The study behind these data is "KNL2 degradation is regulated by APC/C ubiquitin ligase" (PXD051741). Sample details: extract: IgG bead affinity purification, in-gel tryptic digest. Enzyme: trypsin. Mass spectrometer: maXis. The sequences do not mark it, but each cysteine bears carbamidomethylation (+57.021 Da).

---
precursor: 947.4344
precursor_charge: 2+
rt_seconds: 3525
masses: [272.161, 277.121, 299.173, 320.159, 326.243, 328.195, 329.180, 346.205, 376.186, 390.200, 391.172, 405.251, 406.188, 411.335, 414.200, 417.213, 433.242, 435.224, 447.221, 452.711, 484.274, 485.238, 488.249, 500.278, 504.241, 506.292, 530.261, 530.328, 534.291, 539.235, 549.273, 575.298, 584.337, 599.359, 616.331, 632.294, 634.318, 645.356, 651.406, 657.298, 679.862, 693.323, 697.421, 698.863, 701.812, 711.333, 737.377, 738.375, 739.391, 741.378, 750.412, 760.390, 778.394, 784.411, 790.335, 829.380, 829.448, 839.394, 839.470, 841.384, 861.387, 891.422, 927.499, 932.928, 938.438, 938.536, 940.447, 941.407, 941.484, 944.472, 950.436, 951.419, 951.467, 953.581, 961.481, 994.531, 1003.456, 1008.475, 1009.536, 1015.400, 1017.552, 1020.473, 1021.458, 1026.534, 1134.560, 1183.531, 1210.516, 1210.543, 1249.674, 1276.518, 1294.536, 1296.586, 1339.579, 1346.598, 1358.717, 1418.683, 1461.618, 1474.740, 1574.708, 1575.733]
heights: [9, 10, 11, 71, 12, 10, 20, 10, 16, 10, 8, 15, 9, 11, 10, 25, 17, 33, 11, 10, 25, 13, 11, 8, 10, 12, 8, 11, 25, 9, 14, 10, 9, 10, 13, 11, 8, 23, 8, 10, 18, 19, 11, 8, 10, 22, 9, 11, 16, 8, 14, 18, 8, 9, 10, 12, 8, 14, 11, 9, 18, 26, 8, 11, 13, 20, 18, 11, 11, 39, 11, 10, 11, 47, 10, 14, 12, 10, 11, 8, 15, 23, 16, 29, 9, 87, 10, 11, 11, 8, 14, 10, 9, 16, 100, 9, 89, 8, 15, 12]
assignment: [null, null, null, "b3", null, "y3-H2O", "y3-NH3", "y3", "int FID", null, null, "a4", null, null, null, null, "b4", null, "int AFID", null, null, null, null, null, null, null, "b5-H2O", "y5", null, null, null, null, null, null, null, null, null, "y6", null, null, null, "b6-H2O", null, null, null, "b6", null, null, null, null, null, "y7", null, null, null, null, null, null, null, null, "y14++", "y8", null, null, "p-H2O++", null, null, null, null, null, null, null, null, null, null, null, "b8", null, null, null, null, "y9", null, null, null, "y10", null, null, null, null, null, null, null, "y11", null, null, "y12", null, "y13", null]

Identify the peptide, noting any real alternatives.
TAFIDYYEMDDALQAK
Reliability: confident
Also possible: none close

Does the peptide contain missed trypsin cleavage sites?
Count: 0.

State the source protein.
Flowering time control protein FPA (FPA, Q8LPQ9), residues 132 to 147; it is shared, with other genes numbering 4.

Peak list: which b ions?
b3, b4, b6 and b8.